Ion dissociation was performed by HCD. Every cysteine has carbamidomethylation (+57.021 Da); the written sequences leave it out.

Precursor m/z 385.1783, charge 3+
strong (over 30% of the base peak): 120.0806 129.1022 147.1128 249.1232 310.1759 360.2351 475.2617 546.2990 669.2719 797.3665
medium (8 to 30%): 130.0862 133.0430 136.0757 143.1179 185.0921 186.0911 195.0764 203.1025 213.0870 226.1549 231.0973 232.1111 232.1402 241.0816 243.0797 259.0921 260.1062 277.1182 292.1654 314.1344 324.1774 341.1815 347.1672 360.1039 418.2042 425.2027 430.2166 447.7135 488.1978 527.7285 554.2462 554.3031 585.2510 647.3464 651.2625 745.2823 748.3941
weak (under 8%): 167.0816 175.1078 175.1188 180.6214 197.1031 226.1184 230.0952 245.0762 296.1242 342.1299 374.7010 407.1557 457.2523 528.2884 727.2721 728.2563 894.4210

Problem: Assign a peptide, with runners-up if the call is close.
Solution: VCPKDEDYK, probability 99%

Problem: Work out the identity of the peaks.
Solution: 310.1759 -> y2, 129.1022 -> y1-H2O, 147.1128 -> y1, 669.2719 -> y5, 797.3665 -> y6, 130.0862 -> y1-NH3, 136.0757 -> immonium Y, 585.2510 -> internal PKDED, 488.1978 -> internal KDED, 447.7135 -> y7 2+, 133.0430 -> immonium C(cam), 360.1039 -> internal DED, 232.1111 -> a2, 260.1062 -> b2, 425.2027 -> y3, 554.2462 -> y4, 341.1815 -> internal PKD, 292.1654 -> y2-H2O, 651.2625 -> y5-H2O, 527.7285 -> y8 2+, 894.4210 -> y7
Another precursor seems to contribute: FEETTADGRK (3+, m/z 385.19): 277.1182 -> b2, 360.2351 -> y3, 475.2617 -> y4, 546.2990 -> y5, 647.3464 -> y6, 748.3941 -> y7